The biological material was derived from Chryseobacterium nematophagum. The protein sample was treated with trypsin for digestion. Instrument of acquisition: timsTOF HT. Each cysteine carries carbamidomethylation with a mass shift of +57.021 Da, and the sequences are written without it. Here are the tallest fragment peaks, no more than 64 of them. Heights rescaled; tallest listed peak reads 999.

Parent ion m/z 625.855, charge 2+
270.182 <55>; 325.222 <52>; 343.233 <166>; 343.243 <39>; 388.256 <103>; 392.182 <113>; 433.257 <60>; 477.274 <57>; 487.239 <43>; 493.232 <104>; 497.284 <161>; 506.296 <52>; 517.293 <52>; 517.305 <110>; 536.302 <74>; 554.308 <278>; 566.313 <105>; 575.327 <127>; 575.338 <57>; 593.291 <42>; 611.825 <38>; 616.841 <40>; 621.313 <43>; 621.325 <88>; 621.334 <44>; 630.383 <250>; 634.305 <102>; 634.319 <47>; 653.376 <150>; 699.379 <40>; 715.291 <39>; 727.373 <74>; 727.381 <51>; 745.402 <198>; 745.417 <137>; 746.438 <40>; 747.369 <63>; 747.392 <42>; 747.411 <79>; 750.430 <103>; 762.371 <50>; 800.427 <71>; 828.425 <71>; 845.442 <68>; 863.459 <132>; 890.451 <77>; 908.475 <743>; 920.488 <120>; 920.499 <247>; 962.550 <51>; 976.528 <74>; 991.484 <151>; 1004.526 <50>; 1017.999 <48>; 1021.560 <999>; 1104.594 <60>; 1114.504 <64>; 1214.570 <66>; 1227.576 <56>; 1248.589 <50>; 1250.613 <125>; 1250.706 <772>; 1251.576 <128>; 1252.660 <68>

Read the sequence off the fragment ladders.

The 2+ precursor ion, m/z 625.855, has neutral mass 1249.695 Da.

y series, read from the C-terminus, beginning at water plus a proton (19.018):
y? 388.256: +369.238 = an unassigned stretch
y? 517.293: +129.037 = E
y? 630.383: +113.090 = L/I
y? 745.402: +115.019 = D
y? 908.475: +163.073 = Y
y? 1021.560: +113.085 = L/I
Going from the last y ion to the whole peptide (MH+): 229.14 = a gap (could be K + T, in either order)

b ladder as read from the N-terminus, with a proton (1.007) as the base:
b? 343.233: +342.226 = an unassigned stretch
b? 506.296: +163.063 = Y
b? 621.325: +115.029 = D
b? 863.459: +242.134 = a gap (could be E + L/I, or K + N, in either order)
b? 976.528: +113.069 = L/I
b? 1104.594: +128.066 = Q
Subtract the last b ion from the whole peptide (MH+, less water): 128.10 = K

The steps fix [229.14]LYDLELQK, where a mass stands for residues that they leave open. L = Leu or Ile.

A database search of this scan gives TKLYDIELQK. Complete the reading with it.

TK weighs 229.143, for the gap of 229.14.
Whole peptide: calculated 1249.692 Da, measured 1249.695.

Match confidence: secure, 99%
Fragment matches:
| m/z | ion |
|---|---|
| 388.256 | y3 |
| 517.293 | y4 |
| 630.383 | y5 |
| 745.402 | y6 |
| 908.475 | y7 |
| 1021.560 | y8 |
| 575.327 | y9^2 |
| 343.233 | b3 |
| 506.296 | b4 |
| 621.325 | b5 |
| 863.459 | b7 |
| 976.528 | b8 |
| 1104.594 | b9 |
| 890.451 | y7-18 |
| 1004.526 | y8-17 |
| 566.313 | y9-18^2 |
| 325.222 | b3-18 |
| 845.442 | b7-18 |
| 616.841 | parent-18^2 |
| 1250.706 | parent |
| 392.182 | int LYD |